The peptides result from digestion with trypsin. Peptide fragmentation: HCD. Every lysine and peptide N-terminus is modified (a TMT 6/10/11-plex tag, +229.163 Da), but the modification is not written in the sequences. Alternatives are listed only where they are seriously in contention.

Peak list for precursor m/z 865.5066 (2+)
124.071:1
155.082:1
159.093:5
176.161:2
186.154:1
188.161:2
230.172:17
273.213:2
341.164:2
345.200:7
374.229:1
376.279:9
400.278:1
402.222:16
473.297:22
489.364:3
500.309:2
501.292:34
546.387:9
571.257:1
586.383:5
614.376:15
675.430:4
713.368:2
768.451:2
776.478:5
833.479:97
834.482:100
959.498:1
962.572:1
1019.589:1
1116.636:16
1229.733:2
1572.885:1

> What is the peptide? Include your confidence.
DGVIPGWTEGLK
P(correct): 99%
Other contenders: none in contention

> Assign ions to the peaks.
mz,ion
159.093,imm W
230.172,whole tag
341.164,internal-PGW
345.200,b1
374.229,a2
376.279,y1
402.222,b2
473.297,a3
489.364,y2
501.292,b3
546.387,y3
571.257,internal-PGWTE
586.383,a4
614.376,b4
675.430,y4
768.451,b6
776.478,y5
1019.589,y7
1116.636,y8

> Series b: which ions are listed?
b1, b2, b3, b4 and b6.

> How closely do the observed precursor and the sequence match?
Computed m/z 865.4981, giving +9.8 ppm error.